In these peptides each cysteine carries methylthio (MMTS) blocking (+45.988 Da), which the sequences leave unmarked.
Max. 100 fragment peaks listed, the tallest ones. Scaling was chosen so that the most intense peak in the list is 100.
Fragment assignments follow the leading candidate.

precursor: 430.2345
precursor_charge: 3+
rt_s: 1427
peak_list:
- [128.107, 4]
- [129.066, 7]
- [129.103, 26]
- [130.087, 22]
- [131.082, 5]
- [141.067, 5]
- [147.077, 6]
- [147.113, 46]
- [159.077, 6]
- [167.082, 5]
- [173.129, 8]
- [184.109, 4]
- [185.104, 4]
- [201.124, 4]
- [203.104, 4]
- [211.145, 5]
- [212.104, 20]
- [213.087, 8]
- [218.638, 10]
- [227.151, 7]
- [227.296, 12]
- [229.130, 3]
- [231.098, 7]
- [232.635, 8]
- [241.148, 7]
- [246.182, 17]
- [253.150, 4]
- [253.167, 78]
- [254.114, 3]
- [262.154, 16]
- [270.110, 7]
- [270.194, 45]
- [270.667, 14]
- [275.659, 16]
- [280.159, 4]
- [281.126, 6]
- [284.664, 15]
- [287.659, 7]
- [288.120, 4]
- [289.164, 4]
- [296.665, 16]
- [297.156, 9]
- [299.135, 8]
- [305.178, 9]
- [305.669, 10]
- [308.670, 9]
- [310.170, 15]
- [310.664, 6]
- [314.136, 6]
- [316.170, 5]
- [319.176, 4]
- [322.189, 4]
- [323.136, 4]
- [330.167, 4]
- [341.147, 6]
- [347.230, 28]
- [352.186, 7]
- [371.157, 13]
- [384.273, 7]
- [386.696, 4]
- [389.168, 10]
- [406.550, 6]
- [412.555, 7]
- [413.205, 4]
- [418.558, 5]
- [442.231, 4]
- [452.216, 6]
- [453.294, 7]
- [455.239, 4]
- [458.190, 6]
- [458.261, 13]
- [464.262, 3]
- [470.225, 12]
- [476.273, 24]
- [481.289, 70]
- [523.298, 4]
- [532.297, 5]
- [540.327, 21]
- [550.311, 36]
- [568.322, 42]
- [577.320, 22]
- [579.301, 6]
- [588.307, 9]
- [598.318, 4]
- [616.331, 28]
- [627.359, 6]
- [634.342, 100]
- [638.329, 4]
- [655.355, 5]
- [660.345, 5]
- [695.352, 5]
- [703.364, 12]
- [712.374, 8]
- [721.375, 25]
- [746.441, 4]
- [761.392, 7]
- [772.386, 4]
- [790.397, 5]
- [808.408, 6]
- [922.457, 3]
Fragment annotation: y(1) 147.113, y(2) 246.182, y(3) 347.230, y(4) 476.273, y(5) 577.320, y(5)^2 289.164, y(6) 634.342, y(7) 721.375, y(8) 808.408, y(9) 922.457, y(11)^2 588.307, b(2) 270.194, b(4) 481.289, b(4)^2 241.148, b(5) 568.322, b(5)^2 284.664, b(6) 655.355, b(7) 712.374, y(1)-H2O 129.103, y(1)-NH3 130.087, y(4)-H2O 458.261, y(5)-H2O^2 280.159, y(6)-H2O 616.331, y(6)-H2O^2 308.670, y(7)-H2O 703.364, y(7)-H2O^2 352.186, y(8)-H2O 790.397, y(11)-H2O^2 579.301, b(2)-NH3 253.167, b(4)-NH3 464.262, b(4)-NH3^2 232.635, b(5)-H2O 550.311, b(5)-H2O^2 275.659, b(6)-NH3 638.329, b(6)-H2O^2 319.176, b(7)-NH3 695.352, a(4) 453.294, a(5) 540.327, a(6) 627.359, int. GT-CO 131.082, int. GT-H2O 141.067, int. GT 159.077, int. TV-CO 173.129, int. PN-CO 184.109, int. TV 201.124, int. TE-CO 203.104, int. PN 212.104, int. TE-H2O 213.087, int. TE 231.098, int. GTE-H2O 270.110, int. PNS-H2O 281.126, int. GTE 288.120, int. PNS 299.135, int. ETV 330.167, int. GTET 389.168, int. RPNS 455.239
Peptide matches:
1. LRPNSSGTETVK | very high, 99%
PTMs: none | Formula: C53H93N17O20 | Calculated monoisotopic mass: 1287.6783 Da | Share of listed intensity explained: 75% | Cleavages seen: 11 of 11 | Protein: MA3 DOMAIN-CONTAINING TRANSLATION REGULATORY FACTOR 3 (MRF3, Q8W4Q4) | Location: 537-548 | Protein's organism: Arabidopsis thaliana | Precursor neutral mass: 1287.682 Da

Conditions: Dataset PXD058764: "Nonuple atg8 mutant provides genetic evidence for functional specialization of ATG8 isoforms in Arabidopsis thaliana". This one is from Arabidopsis thaliana. Recorded for this sample: strain: Col-0; material: seedlings, 7-day-old; extract: streptavidin pull-down of biotinylated proteins, on-bead trypsin digest. enzyme=trypsin. The mass spectrometer used was Orbitrap Exploris 480, with HCD as the fragmentation method.